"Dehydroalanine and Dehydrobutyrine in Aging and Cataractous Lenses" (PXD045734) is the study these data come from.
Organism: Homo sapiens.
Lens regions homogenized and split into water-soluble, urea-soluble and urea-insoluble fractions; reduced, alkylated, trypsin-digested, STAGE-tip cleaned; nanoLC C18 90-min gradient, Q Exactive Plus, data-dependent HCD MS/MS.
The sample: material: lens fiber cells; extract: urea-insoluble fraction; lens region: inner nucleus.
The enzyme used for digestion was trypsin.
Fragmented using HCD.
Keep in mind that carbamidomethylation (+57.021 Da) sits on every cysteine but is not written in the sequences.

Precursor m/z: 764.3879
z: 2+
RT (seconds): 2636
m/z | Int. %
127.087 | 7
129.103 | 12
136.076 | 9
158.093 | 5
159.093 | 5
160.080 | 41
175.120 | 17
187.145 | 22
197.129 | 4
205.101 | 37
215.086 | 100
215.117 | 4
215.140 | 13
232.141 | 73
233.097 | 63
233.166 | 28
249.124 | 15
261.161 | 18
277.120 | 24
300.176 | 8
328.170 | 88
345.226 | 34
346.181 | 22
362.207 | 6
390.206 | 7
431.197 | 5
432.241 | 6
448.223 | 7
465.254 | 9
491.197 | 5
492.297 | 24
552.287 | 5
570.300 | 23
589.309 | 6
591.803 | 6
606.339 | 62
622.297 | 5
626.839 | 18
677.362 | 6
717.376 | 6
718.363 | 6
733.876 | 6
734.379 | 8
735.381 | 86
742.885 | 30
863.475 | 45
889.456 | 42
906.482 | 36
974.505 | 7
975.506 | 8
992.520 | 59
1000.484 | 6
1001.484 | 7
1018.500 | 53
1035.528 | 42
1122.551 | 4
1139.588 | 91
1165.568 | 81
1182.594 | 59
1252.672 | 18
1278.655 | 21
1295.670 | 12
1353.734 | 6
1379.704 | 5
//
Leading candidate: MTIFEK(carb)ENFIGR
Confidence: high, 90%
Modifications: carbamylation on K6; Calculated monoisotopic mass: 1526.7551 Da; Matched intensity: 71%; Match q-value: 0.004; From protein: Beta-crystallin A3 (CRYBA1, P05813); Position in protein: 126-137; Protein's organism: Homo sapiens; Order not fixed by the main ion series: M1-T2
Assignments: {"158.09": "y1-NH3", "175.12": "y1", "187.15": "internal TI-CO", "197.13": "internal TI-H2O", "205.10": "a2", "215.09": "b2-H2O", "215.12": "y2-NH3", "215.14": "internal TI", "232.14": "y2", "233.10": "b2", "233.17": "internal IF-CO", "249.12": "internal FE-CO", "261.16": "internal IF", "277.12": "internal FE", "328.17": "b3-H2O", "345.23": "y3", "346.18": "b3", "362.21": "internal TIF", "390.21": "internal IFE", "448.22": "internal FEK(carb)", "492.30": "y4", "589.31": "y5-NH3", "591.80": "y9++", "606.34": "y5", "622.30": "b5", "717.38": "y6-H2O", "735.38": "y6", "889.46": "y7-NH3", "906.48": "y7", "1018.50": "y8-NH3", "1035.53": "y8", "1165.57": "y9-NH3", "1182.59": "y9", "1278.66": "y10-NH3", "1295.67": "y10", "1379.70": "y11-NH3"}